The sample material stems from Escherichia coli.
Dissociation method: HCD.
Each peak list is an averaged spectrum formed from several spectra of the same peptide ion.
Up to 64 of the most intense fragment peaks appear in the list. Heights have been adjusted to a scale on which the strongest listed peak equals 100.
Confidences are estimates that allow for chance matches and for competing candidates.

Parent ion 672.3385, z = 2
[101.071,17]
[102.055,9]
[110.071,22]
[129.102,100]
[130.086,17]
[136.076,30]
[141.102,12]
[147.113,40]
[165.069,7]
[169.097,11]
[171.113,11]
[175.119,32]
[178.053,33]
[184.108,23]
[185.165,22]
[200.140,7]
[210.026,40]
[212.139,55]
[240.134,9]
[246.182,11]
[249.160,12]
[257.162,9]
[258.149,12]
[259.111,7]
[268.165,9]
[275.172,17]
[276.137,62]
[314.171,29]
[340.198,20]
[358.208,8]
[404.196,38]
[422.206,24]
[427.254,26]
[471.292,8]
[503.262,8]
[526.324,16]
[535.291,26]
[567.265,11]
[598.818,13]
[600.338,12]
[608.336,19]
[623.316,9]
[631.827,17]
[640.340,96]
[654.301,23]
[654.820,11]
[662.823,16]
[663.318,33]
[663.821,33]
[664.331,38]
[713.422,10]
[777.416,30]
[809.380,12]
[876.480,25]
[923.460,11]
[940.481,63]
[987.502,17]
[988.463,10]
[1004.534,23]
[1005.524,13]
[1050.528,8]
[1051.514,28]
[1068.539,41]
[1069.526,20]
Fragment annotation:
mz,ion
129.10,y1-18
640.34,prec-64^2
940.48,y7
276.14,b2
212.14,b2-64
1068.54,y8
147.11,y1
664.33,y5
404.20,b3
663.82,prec-17^2
777.42,y6
136.08,imm. Y
535.29,y4
876.48,y7-64
422.21,y3
1004.53,y8-64
1069.53,y8 13C
340.20,b3-64
101.07,imm. Q
275.17,y2
130.09,y1-17
1005.52,y8-64 13C
598.82,y9^2
809.38,b6
600.34,y5-64
567.27,b4
923.46,y7-17
713.42,y6-64
102.06,imm. E
257.16,y2-18
471.29,y4-64
358.21,y3-64
503.26,b4-64
1050.53,y8-18
259.11,b2-17
Proposed sequence: M[Oxidation]KQYLELM[Oxidation]QK
Probability correct: 99%
PTMs: oxidation on M1 and oxidation on M8; Elemental formula: C58H98N14O18S2; Theoretical neutral mass: 1342.6625 Da; Matched intensity: 65%; Bond coverage: 9 of 9; Protein: Thymidylate synthase (thyA, P0A884); Location: 1-10